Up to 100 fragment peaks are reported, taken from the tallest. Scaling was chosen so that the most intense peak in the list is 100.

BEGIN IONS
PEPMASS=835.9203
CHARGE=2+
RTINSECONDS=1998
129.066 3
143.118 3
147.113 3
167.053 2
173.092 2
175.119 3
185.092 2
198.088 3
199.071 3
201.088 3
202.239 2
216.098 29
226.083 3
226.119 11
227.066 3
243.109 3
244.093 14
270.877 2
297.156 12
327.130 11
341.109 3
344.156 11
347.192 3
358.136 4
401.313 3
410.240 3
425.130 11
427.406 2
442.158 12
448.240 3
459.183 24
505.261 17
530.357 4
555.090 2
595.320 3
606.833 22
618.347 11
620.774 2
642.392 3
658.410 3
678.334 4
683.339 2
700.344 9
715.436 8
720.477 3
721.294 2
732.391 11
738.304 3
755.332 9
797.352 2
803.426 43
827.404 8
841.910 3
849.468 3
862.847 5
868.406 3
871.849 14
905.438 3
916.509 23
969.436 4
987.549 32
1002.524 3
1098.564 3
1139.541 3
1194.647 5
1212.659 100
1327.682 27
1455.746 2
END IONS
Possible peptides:
1. TNQDPQAIANLGTAEK, probability 99%
Chemical formula: C69H115N21O27 | Monoisotopic mass: 1669.8271 Da | Precursor error: -0.6 ppm | Matched intensity: 79% | Bonds covered: 12 of 15 | Taxon: Synechocystis sp. | Measured neutral mass: 1669.826 Da
Fragment annotation:
| m/z | ion |
|---|---|
| 1212.659 | y12 |
| 803.426 | y8 |
| 987.549 | y10 |
| 216.098 | b2 |
| 1327.682 | y13 |
| 459.183 | b4 |
| 916.509 | y9 |
| 606.833 | y12^2 |
| 505.261 | y5 |
| 244.093 | int. QD |
| 297.156 | int. PQA |
| 442.158 | b4-NH3 |
| 344.156 | b3 |
| 226.119 | int. PQ |
| 732.391 | y7 |
| 618.347 | y6 |
| 327.130 | b3-NH3 |
| 755.332 | b7 |
| 827.404 | precursor-NH3^2 |
| 1194.647 | y12-H2O |
| 358.136 | int. NQD |
| 347.192 | y3 |
| 738.304 | b7-NH3 |
| 201.088 | int. AE |
| 147.113 | y1 |
| 595.320 | int. PQAIAN |
| 198.088 | b2-H2O |
| 448.240 | y4 |
| 243.109 | int. NQ |
| 410.240 | int. PQAI |
| 199.071 | b2-NH3 |
| 173.092 | int. TA |
| 1455.746 | y14 |

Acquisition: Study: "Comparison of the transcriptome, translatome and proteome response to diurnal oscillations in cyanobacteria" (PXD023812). The biological material was derived from Synechocystis sp. PCC 6803 substr. GT-I. Sample details: strain: PCC 6803 substrain GT-I; material: cells; medium: BG-11; setting: turbidostat photobioreactor, artificial day-night light regime, 7% CO2. Proteolysis was carried out with trypsin. Spectra were recorded on Q Exactive HF using HCD fragmentation.